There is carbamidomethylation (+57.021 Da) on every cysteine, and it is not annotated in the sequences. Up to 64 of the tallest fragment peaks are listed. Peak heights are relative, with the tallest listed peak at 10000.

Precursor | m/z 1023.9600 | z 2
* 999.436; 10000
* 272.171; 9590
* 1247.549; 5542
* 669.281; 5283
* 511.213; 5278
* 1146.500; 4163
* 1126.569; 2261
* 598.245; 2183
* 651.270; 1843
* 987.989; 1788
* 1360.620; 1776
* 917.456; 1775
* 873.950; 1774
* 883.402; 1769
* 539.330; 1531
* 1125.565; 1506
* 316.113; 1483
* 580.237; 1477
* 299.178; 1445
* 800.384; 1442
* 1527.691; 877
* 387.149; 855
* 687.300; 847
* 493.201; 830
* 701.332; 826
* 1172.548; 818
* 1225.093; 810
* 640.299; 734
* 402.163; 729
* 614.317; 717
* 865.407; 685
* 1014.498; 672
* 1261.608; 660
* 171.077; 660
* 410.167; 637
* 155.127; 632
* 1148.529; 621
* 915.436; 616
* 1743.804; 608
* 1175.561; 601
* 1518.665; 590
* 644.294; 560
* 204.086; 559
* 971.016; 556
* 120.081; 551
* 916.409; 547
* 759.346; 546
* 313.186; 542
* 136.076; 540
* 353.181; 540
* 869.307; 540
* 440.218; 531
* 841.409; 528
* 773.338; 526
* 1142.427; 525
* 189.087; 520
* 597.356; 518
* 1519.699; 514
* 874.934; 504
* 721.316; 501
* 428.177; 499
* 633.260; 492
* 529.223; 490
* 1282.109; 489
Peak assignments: immonium F 120.081 | internal TS-18 171.077 | internal TS 189.087 | y2 272.171 | internal EEQ 387.149 | b5-18 410.167 | b5 428.177 | b6-18 511.213 | b6 529.223 | b7-18 598.245 | y5 644.294 | b8-18 669.281 | b8 687.300 | y6 773.338 | b9 800.384 | b10-18 883.402 | y8 999.436 | y9 1146.500 | y10 1247.549 | y11 1360.620
Candidate sequences:
1) [-17.0265]-QGTGTTSAITFPEEQEDPR [good]
Mods: cyclisation to pyroglutamate on the N-terminus; Molecular formula: C86H131N23O35; Monoisotopic mass: 2045.9178 Da; Share of listed intensity explained: 58%; Bond coverage: 9 of 18; From protein: Protein PRRC1 (PRRC1, Q96M27); Residues: 182-200; Protein's organism: Homo sapiens; Observed mass: 2045.905 Da

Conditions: Sample organism: Homo sapiens. Peptides were fragmented with HCD.